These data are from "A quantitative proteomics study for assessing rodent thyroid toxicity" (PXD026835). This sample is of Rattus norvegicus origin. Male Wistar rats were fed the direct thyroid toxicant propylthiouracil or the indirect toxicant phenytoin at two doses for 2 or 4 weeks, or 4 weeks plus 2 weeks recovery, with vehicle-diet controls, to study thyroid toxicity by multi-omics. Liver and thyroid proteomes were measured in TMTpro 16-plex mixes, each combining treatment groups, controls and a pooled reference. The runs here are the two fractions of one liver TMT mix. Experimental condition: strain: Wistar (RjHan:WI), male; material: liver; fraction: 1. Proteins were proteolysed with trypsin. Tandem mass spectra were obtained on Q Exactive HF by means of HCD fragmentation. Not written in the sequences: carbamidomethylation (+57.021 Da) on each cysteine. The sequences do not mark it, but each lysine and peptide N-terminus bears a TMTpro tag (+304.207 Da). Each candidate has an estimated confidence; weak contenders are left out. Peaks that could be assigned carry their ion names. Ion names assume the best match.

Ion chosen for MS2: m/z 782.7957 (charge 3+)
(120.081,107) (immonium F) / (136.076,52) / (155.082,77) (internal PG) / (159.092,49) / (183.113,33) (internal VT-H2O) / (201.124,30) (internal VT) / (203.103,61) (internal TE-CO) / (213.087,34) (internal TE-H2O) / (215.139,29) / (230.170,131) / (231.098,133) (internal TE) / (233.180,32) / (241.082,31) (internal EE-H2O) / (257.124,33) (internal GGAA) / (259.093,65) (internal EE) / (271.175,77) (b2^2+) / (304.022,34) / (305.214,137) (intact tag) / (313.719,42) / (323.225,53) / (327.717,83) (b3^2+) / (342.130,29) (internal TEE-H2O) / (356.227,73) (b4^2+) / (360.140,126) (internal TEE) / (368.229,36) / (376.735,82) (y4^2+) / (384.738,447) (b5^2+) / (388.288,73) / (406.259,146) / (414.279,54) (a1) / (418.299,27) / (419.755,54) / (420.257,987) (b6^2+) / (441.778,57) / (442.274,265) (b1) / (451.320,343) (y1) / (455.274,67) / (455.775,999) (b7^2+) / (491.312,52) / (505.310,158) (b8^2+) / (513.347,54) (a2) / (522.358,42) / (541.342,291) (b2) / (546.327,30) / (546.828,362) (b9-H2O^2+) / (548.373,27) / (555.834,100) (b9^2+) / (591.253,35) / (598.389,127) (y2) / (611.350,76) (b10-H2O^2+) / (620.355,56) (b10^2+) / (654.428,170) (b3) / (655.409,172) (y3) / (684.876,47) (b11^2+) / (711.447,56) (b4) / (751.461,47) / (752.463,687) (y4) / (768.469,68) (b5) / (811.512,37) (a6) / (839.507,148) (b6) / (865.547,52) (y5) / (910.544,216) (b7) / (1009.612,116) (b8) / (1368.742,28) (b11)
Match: HVIGGAAVTEEIIPGFK (confidence 0.99)
Mods: only the fixed ones
Formula: C96[13C]14H178N22[15N]4O29
Share of listed intensity explained: 87%
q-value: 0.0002
Protein match: Pyridine nucleotide-disulfide oxidoreductase domain-containing protein 2 (Pyroxd2, Q68FT3)
Position in protein: 67-83
Species: Rattus norvegicus
Precursor neutral mass: 2345.365 Da
Residues whose order the peaks leave open: none